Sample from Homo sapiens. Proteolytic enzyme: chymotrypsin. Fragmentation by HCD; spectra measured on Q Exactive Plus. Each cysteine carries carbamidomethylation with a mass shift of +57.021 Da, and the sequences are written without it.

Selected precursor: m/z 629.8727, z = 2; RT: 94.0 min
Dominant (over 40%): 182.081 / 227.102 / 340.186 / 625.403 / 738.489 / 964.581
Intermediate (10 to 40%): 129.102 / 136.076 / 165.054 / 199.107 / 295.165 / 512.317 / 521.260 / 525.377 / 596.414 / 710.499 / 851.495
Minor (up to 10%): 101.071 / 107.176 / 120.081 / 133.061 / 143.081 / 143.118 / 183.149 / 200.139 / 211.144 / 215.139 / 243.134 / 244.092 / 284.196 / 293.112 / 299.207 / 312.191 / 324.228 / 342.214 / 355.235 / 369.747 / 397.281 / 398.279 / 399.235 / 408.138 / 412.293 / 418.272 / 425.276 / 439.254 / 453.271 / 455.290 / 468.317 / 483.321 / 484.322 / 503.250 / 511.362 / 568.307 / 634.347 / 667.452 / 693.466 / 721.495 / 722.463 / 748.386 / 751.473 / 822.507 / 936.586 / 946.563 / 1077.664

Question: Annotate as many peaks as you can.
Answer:
y1 +Y	182.081
y2 +L	295.165
y4 +PE	521.260
y5 +L	634.347
b2 +AA	143.081
b4 +AK	342.214
b5 +G	399.235
b6 +I	512.317
b7 +I	625.403
b8 +L	738.489
b8^2	369.747
b9^2 +P	418.272
b10 +E	964.581
b11 +L	1077.664
y4-H2O	503.250
b10-H2O	946.563
a6	484.322
a10	936.586
int LP-CO	183.149
int PE-CO	199.107
int AK	200.139
int LP	211.144
int EL-CO	215.139
int PE	227.102
int EL	243.134
int GII	284.196
int KGI	299.207
int ILP	324.228
int LPE	340.186
int GIIL	397.281
int KGII	412.293
int ILPE	453.271
imm(Y)	136.076

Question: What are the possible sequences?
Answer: AAAKGIILPELY, probability 0.99

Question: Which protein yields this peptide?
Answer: Carnitine O-palmitoyltransferase 2, mitochondrial (CPT2, P23786), residues 563 to 574.

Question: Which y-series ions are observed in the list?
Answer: y1, y2, y4 and y5.

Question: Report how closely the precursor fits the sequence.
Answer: Theoretical m/z = 629.8739, thus error = -1.9 ppm.